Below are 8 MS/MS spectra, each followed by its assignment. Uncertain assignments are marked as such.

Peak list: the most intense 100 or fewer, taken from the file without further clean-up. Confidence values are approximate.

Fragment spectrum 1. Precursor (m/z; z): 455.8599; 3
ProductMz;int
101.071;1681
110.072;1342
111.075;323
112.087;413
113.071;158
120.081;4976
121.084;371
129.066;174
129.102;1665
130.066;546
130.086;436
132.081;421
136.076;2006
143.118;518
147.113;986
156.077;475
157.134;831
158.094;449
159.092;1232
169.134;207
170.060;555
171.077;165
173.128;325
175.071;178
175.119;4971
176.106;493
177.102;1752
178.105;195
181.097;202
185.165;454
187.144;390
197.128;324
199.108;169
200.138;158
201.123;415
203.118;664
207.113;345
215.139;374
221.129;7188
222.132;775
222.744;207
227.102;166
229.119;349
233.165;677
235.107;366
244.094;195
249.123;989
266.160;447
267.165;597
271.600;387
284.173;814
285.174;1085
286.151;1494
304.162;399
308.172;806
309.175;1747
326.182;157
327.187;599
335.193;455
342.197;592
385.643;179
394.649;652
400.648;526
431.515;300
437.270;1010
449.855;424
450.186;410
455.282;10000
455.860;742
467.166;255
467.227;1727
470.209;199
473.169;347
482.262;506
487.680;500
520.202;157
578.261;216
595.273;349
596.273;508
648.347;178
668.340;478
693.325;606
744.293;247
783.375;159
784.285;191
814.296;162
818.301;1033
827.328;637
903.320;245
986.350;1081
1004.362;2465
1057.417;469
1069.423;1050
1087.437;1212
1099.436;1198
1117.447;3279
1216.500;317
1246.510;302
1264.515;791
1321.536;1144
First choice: TFIADSPEYER plus a calcium ion in place of two protons (+37.947 Da), site not determined
How sure: probable
Source protein: 60S acidic ribosomal protein P0 (BJF96_g2166, A0A2J8DVM1)
Protein positions: 65-75
Marked peaks: 175.119 (y1), 304.162 (y2), 467.227 (y3), 596.273 (y4), 693.325 (y5), 467.166 (y7++), 1004.362 (y8), 1117.447 (y9), 1264.515 (y10), 249.123 (b2), 158.094 (y1-NH3), 286.151 (y2-H2O), 578.261 (y4-H2O), 986.350 (y8-H2O), 1099.436 (y9-H2O), 1246.510 (y10-H2O), 221.129 (a2), 449.855 (prec-H2O+++), 455.860 (prec+++), 199.108 (int(PE-CO)), 227.102 (int(PE)), 112.087 (imm(R-NH3)), 120.081 (imm(F)), 136.076 (imm(Y)), 121.084 (imm(F) isotope), 222.132 (a2 isotope), 450.186 (prec-H2O+++ isotope)

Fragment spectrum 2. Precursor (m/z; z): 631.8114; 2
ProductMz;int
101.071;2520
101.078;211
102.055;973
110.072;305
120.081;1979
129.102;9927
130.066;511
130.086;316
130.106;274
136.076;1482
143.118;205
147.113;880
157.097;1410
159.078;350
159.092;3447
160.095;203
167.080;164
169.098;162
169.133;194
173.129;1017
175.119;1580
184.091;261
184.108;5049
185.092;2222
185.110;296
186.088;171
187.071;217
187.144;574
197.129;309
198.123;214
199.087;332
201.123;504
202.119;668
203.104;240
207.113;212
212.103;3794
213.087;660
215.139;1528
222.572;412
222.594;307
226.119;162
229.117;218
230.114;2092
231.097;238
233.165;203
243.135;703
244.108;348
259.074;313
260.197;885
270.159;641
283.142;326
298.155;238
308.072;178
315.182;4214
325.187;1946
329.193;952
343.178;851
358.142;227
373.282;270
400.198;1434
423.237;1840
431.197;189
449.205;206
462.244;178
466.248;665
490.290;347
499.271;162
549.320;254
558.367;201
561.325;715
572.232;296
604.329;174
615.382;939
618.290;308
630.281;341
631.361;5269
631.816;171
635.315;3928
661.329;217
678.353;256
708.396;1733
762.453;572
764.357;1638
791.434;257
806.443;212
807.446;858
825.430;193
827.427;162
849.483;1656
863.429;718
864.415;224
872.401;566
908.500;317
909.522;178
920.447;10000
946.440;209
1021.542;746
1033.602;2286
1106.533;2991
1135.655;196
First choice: (+57.02)-VWGVEPDFTR
How sure: probable
Source protein: Peptidase M20 dimerisation domain-containing protein (BJF96_g7025, A0A2J8DQE1)
Protein positions: 404-413
Marked peaks: 175.119 (y1), 423.237 (y3), 635.315 (y5), 764.357 (y6), 863.429 (y7), 920.447 (y8), 1106.533 (y9), 157.097 (b1), 343.178 (b2), 400.198 (b3), 499.271 (b4), 618.290 (y5-NH3), 129.102 (a1), 315.182 (a2), 631.816 (prec++), 185.092 (int(PD-CO)), 201.123 (int(VE-CO)), 213.087 (int(PD)), 229.117 (int(VE)), 244.108 (int(WG)), 102.055 (imm(E)), 120.081 (imm(F)), 159.092 (imm(W)), 130.106 (a1 isotope), 160.095 (imm(W) isotope)

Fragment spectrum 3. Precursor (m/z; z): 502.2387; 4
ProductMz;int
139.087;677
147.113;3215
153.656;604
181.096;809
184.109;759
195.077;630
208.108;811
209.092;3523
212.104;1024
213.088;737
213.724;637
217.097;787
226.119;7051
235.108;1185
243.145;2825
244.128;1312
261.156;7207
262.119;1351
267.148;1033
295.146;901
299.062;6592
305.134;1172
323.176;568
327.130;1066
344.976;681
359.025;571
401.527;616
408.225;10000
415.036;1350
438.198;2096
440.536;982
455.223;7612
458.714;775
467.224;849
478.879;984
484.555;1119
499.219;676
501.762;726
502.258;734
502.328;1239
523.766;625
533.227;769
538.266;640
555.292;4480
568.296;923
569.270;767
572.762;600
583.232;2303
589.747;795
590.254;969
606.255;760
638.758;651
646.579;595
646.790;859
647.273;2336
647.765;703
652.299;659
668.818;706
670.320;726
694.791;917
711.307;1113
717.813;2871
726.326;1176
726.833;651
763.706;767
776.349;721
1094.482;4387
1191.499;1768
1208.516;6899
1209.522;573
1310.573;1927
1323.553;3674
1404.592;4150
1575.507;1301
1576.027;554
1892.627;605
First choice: KNPDLQNLLFDDFFNK with a calcium ion in place of two protons (+37.947 Da) (unlocalised)
How sure: probable
Marked peaks: 147.113 (y1), 261.156 (y2), 408.225 (y3), 555.292 (y4), 670.320 (y5), 1310.573 (y10), 243.145 (b2), 455.223 (b4), 668.818 (b11++), 726.326 (b12++), 244.128 (y2-NH3), 538.266 (y4-NH3), 533.227 (y8-H2O++), 590.254 (y9-NH3++), 646.790 (y10-H2O++), 647.273 (y10-NH3++), 711.307 (y11-NH3++), 226.119 (b2-NH3), 438.198 (b4-NH3), 717.813 (b12-NH3++), 184.109 (int(NP-CO)), 212.104 (int(NP)), 213.088 (int(PD)), 262.119 (int(FN)), 267.148 (int(FF-CO)), 295.146 (int(FF)), 327.130 (int(NPD)), 726.833 (b12++ isotope)

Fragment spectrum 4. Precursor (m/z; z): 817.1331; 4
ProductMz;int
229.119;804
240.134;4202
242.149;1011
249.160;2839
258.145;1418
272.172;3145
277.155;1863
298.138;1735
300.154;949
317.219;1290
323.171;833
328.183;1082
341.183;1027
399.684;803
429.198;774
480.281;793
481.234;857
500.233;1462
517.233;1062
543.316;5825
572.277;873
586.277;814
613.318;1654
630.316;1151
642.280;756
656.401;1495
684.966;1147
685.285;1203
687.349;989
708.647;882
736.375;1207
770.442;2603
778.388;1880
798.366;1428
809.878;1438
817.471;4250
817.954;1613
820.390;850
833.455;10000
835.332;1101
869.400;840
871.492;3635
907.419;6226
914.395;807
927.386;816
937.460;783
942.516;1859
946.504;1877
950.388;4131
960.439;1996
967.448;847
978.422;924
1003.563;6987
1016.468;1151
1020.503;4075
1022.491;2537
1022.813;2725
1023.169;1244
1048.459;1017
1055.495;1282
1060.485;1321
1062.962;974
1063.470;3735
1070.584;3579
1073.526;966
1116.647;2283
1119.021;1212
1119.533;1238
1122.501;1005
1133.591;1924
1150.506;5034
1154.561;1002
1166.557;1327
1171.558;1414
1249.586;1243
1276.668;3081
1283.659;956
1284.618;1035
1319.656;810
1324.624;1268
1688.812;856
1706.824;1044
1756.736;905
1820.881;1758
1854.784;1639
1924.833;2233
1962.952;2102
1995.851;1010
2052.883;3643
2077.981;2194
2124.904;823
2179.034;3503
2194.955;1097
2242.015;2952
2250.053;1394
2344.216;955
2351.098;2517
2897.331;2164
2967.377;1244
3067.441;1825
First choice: unassigned

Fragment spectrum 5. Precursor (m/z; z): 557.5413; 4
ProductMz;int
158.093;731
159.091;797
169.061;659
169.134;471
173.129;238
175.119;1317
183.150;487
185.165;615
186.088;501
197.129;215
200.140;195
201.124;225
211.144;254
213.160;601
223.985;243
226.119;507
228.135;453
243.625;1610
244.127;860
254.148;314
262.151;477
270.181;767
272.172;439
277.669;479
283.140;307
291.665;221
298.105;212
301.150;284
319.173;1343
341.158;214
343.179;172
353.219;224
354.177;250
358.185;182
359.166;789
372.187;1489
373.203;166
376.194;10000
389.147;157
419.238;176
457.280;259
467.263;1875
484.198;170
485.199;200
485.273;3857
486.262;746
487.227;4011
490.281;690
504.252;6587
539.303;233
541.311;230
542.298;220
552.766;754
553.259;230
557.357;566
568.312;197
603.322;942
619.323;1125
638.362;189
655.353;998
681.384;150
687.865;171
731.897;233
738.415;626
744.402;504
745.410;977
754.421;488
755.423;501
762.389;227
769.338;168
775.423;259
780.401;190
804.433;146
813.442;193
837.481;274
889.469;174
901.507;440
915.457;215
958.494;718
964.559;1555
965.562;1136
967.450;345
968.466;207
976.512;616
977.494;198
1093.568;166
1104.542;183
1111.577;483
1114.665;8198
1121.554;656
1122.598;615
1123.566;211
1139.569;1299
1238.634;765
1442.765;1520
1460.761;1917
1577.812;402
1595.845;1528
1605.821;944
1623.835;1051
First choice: AGDKLPVGVWVHGGSYVQGGSR at M+1
How sure: confident
Marked peaks: 175.119 (y1), 262.151 (y2), 319.173 (y3), 376.194 (y4), 504.252 (y5), 603.322 (y6), 967.450 (y10), 552.766 (y11++), 372.187 (b4), 485.273 (b5), 291.665 (b6++), 681.384 (b7), 738.415 (b8), 837.481 (b9), 419.238 (b9++), 1460.761 (b15), 1623.835 (b16), 158.093 (y1-NH3), 358.185 (y4-H2O), 359.166 (y4-NH3), 487.227 (y5-NH3), 243.625 (y5-H2O++), 354.177 (b4-H2O), 467.263 (b5-H2O), 1442.765 (b15-H2O), 1605.821 (b16-H2O), 457.280 (a5), 169.134 (int(PV-CO)), 183.150 (int(LP-CO)), 186.088 (int(QG)), 197.129 (int(PV)), 200.140 (int(VQ-CO)), 211.144 (int(LP)), 228.135 (int(VQ)), 244.127 (int(DK)), 254.148 (int(PVG)), 301.150 (int(GDK)), 343.179 (int(GVW)), 353.219 (int(PVGV)), 638.362 (int(PVGVWV)), 159.091 (imm(W))

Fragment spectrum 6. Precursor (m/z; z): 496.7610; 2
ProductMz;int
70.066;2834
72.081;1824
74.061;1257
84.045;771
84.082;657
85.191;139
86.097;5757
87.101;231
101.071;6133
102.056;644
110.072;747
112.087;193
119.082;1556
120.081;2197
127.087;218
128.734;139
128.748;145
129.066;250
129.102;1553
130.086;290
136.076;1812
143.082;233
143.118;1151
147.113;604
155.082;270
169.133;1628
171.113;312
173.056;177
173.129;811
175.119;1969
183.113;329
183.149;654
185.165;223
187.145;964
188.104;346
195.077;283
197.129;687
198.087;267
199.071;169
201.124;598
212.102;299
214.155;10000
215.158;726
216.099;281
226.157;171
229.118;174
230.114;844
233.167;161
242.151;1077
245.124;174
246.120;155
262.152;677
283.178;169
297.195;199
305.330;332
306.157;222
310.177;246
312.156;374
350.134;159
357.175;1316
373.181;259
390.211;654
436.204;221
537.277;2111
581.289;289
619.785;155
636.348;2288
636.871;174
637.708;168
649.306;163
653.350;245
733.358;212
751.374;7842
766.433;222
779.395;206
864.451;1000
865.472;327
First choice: (+57.02)-ALDVFQSR
How sure: probable
Marked peaks: 175.119 (y1), 262.152 (y2), 390.211 (y3), 537.277 (y4), 636.348 (y5), 751.374 (y6), 864.451 (y7), 129.066 (b1), 242.151 (b2), 357.175 (b3), 245.124 (y2-NH3), 373.181 (y3-NH3), 733.358 (y6-H2O), 101.071 (a1), 214.155 (a2), 188.104 (int(QS-CO)), 198.087 (int(QS-H2O)), 201.124 (int(LD-CO)), 216.099 (int(QS)), 229.118 (int(LD)), 72.081 (imm(V)), 84.045 (imm(Q-NH3)), 86.097 (imm(L/I)), 112.087 (imm(R-NH3)), 120.081 (imm(F)), 87.101 (imm(L/I) isotope), 215.158 (a2 isotope)

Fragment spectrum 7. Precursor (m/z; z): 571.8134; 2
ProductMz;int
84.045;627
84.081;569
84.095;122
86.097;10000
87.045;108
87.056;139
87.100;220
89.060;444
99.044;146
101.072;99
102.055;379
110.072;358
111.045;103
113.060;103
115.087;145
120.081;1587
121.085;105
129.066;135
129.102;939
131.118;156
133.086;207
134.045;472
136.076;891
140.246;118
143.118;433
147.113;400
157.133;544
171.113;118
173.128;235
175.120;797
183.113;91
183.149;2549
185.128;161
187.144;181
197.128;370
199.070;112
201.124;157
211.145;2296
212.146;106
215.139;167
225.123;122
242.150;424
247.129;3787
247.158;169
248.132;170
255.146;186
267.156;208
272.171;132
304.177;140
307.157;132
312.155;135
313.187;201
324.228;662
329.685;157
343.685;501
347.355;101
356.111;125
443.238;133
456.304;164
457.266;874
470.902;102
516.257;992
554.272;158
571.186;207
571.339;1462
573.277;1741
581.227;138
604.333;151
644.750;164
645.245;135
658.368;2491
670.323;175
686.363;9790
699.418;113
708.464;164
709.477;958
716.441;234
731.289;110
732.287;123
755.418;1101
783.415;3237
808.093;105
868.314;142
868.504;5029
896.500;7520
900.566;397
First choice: RFPDGLPILD
How sure: confident
Marked peaks: 134.045 (y1), 247.129 (y2), 457.266 (y4), 304.177 (b2), 516.257 (b4), 686.363 (b6), 343.685 (b6++), 783.415 (b7), 896.500 (b8), 658.368 (a6), 755.418 (a7), 868.504 (a8), 143.118 (int(GL-CO)), 171.113 (int(GL)), 183.149 (int(LP-CO)), 211.145 (int(LP)), 324.228 (int(LPI)), 86.097 (imm(L/I)), 120.081 (imm(F)), 87.100 (imm(L/I) isotope), 121.085 (imm(F) isotope), 212.146 (int(LP) isotope), 248.132 (y2 isotope)

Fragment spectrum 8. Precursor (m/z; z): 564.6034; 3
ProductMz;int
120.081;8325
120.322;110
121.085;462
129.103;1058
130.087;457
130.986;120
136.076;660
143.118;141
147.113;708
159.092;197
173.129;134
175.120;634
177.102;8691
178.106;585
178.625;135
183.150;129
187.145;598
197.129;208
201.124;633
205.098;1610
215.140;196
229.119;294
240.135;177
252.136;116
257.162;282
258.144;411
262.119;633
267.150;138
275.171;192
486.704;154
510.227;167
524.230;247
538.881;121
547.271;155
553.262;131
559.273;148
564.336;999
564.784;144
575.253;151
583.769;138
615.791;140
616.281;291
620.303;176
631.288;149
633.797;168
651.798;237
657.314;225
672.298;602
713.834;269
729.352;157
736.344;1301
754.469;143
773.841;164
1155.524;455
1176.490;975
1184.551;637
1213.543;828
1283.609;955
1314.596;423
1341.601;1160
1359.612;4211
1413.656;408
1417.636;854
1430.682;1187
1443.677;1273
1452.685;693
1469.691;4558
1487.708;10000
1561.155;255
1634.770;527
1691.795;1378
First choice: GFGFVTLASEELQQK with a calcium ion in place of two protons (+37.947 Da); the site is not settled
How sure: probable
Source protein: RRM domain-containing protein (BJF96_g2511, A0A2J8FCL4)
Protein positions: 288-302
Marked peaks: 147.113 (y1), 275.171 (y2), 1184.551 (y10), 1283.609 (y11), 1430.682 (y12), 1487.708 (y13), 1634.770 (y14), 205.098 (b2), 262.119 (b3), 1176.490 (b11), 1417.636 (b13), 129.103 (y1-H2O), 130.087 (y1-NH3), 257.162 (y2-H2O), 258.144 (y2-NH3), 583.769 (y10-H2O++), 633.797 (y11-NH3++), 1413.656 (y12-NH3), 1469.691 (y13-H2O), 177.102 (a2), 1691.795 (prec), 173.129 (int(VT-CO)), 187.145 (int(TL-CO)), 197.129 (int(TL-H2O)), 201.124 (int(VT)), 215.140 (int(TL)), 120.081 (imm(F)), 121.085 (imm(F) isotope), 178.106 (a2 isotope)

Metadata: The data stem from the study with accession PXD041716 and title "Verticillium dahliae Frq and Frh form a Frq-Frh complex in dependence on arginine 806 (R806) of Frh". Organism of origin: Verticillium dahliae JR2. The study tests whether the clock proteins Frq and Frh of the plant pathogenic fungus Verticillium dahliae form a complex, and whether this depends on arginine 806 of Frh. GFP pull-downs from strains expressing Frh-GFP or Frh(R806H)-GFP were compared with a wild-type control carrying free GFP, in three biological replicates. The digesting enzyme was trypsin. Mass spectrometer: Q Exactive HF. Fragments with a clear isotope pattern were recalculated as singly charged ions.